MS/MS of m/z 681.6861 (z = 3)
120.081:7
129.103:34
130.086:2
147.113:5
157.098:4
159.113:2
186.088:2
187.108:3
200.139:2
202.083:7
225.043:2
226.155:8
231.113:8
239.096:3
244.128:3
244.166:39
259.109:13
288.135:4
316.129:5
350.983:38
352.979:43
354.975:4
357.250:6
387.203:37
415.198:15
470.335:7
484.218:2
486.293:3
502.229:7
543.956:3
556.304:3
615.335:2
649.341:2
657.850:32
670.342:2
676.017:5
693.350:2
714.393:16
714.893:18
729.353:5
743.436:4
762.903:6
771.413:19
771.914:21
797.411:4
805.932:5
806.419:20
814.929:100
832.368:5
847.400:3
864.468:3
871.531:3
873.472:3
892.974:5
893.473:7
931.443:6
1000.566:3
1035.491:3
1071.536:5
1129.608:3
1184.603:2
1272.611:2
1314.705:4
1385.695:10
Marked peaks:
- 147.113: y(1) +K
- 244.166: y(2) +P
- 357.250: y(3) +L
- 486.293: y(4) +E
- 615.335: y(5) +E
- 743.436: y(6) +K
- 871.531: y(7) +K
- 1000.566: y(8) +E
- 1129.608: y(9) +E
- 1314.705: y(11) +GQ
- 657.850: y(11)(2+)
- 714.393: y(12)(2+) +L
- 771.413: y(13)(2+) +N
- 814.929: y(14)(2+) +S
- 864.468: y(15)(2+) +V
- 892.974: y(16)(2+) +G
- 259.109: b(2) +[Gln->pyro-Glu]-QF
- 316.129: b(3) +G
- 415.198: b(4) +V
- 502.229: b(5) +S
- 729.353: b(7) +NL
- 129.103: y(1)-H2O
- 130.086: y(1)-NH3
- 226.155: y(2)-H2O
- 556.304: y(9)-H2O(2+)
- 649.341: y(11)-NH3(2+)
- 762.903: y(13)-NH3(2+)
- 805.932: y(14)-H2O(2+)
- 806.419: y(14)-NH3(2+)
- 484.218: b(5)-H2O
- 231.113: a(2)
- 288.135: a(3)
- 387.203: a(4)
- 676.017: precursor-NH3(3+)
- 157.098: int. GV
- 159.113: int. VS-CO
- 186.088: int. GQ
- 187.108: int. VS
- 202.083: int. SN
- 244.128: int. GVS
- 120.081: imm. F
- 714.893: y(12)(2+) 13C
- 771.914: y(13)(2+) 13C
- 893.473: y(16)(2+) 13C
Candidate peptides:
#1 [Gln->pyro-Glu]-QFGVSNLGQEEKKEELPK | near certain
PTMs: cyclisation to pyroglutamate on the N-terminus
Precursor mass error: +2.2 ppm
Bond coverage: 15 of 17
Species: Homo sapiens
Precursor neutral mass: 2042.036 Da

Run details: Material from Homo sapiens was analysed. Frag. method: HCD.